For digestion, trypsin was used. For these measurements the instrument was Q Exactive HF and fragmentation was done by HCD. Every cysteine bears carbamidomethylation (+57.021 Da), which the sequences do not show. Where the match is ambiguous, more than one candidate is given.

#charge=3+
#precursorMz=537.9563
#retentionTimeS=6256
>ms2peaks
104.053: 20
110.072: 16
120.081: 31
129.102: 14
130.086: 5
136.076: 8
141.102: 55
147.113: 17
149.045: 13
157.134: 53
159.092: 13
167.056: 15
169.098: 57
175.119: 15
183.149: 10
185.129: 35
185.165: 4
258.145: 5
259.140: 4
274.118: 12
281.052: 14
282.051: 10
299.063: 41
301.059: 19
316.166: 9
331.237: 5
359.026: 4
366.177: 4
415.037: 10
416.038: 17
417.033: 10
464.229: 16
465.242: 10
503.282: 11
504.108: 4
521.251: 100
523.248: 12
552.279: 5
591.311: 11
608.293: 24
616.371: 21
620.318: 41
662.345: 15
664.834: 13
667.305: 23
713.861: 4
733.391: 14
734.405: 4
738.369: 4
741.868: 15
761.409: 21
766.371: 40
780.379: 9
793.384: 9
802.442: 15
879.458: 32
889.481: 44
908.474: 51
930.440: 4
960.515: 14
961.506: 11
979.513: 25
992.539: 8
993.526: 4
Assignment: VSDIHDVILVGGMTR
P(correct): 99%
Modified residues: none
Mass error: +1.3 ppm
Intensity explained: 32%
Bonds covered: 8 of 14
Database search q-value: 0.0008
Precursor neutral mass: 1610.847 Da
Marked peaks: y(1)+ = 175.119 | y(4)+ = 464.229 | y(5)+ = 521.251 | y(6)+ = 620.318 | b(5)+ = 552.279 | b(6)+ = 667.305 | b(7)+ = 766.371 | b(8)+ = 879.458 | b(9)+ = 992.539 | y(2)-NH3+ = 259.140 | b(2)-H2O+ = 169.098 | internal-DIH = 366.177 | imm. M = 104.053 | imm. H = 110.072
Probable co-eluting peptide: LASWLNLEK (2+, m/z 537.30): y(1)+ = 147.113 | b(2)+ = 185.129 | y(4)+ = 503.282 | y(6)+ = 802.442 | y(7)+ = 889.481 | y(8)+ = 960.515